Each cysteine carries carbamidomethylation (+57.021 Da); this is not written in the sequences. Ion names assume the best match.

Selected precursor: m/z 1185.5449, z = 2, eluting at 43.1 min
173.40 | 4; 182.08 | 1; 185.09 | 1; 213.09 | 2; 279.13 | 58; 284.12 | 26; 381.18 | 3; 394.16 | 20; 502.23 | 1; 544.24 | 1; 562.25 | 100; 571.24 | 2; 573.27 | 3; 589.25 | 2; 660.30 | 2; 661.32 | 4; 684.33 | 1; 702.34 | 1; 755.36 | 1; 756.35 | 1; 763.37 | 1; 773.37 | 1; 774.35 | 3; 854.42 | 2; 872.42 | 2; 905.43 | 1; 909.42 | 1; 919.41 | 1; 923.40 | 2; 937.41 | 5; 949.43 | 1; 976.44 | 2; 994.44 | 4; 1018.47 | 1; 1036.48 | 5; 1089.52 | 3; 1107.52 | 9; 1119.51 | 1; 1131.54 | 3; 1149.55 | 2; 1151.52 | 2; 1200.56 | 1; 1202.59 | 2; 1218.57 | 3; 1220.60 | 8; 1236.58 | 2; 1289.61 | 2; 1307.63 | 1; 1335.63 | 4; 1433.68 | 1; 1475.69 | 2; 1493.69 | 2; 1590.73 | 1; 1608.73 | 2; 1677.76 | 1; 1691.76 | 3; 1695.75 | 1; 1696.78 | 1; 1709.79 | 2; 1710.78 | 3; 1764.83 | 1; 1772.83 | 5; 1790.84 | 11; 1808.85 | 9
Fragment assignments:
m/z 182.08: y1 +Y
m/z 279.13: y2 +P
m/z 394.16: y3 +D
m/z 562.25: y5 +PA
m/z 661.32: y6 +V
m/z 1433.68: y14
m/z 1710.78: y17 +GGY
m/z 502.23: b5
m/z 573.27: b6 +A
m/z 660.30: b7 +S
m/z 774.35: b9 +GG
m/z 937.41: b10 +Y
m/z 994.44: b11 +G
m/z 1107.52: b12 +L
m/z 1220.60: b13 +I
m/z 1335.63: b14 +D
m/z 1493.69: b16 +GT
m/z 1608.73: b17 +D
m/z 1709.79: b18 +T
m/z 1808.85: b19 +V
m/z 544.24: y5-H2O
m/z 756.35: b9-H2O
m/z 919.41: b10-H2O
m/z 1089.52: b12-H2O
m/z 1202.59: b13-H2O
m/z 1475.69: b16-H2O
m/z 1590.73: b17-H2O
m/z 1691.76: b18-H2O
m/z 1790.84: b19-H2O
m/z 909.42: a10
m/z 1307.63: a14
m/z 185.09: internal DP-CO
m/z 213.09: internal DP
m/z 284.12: internal PAD
m/z 381.18: internal PADP
Interpretation: AIMDAASGGYGLIDGTDTVPADPY
Confidence in the match: firm, 99%
Other contenders: none in contention
Mods: none
Molecular formula: C103H156N24O38S
Error: +0.8 ppm
Protein: Heme-binding protein A (hbpA, A0A0D8FTQ9)
Taxon: Ferrimicrobium acidiphilum
Precursor neutral mass: 2369.075 Da
Order not shown by the fragments: A1-A5, G15-T16, P20-A21

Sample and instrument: Sampled organism(s): Ferrimicrobium acidiphilum DSM 19497. Protein digestion was performed with trypsin. These are HCD spectra acquired on Orbitrap Fusion.